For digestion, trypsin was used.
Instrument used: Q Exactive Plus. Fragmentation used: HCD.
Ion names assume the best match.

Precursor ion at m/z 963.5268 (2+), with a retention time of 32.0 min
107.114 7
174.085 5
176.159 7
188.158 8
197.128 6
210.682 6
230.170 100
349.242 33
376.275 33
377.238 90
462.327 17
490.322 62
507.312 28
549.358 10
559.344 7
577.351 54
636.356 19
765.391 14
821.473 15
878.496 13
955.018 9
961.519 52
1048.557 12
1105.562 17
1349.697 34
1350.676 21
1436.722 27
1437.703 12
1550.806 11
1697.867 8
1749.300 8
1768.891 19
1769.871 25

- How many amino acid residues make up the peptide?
  13 residues.

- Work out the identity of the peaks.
  376.275: y1 +K(tmt)
507.312: y2 +M
636.356: y3 +E
765.391: y4 +E
961.519: y6 +PV
1048.557: y7 +S
1105.562: y8 +G
1349.697: y10 +PF
1436.722: y11 +S
377.238: b1 +(tmt)-F
490.322: b2 +I
577.351: b3 +S
821.473: b5 +PF
878.496: b6 +G
559.344: b3-H2O
349.242: a1
462.327: a2
549.358: a3
955.018: p-NH3^2
197.128: internal PV
230.170: cleaved tag

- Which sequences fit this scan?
  (tmt)-FISPFGSPVEEMK(tmt)
Chance of being right: 99%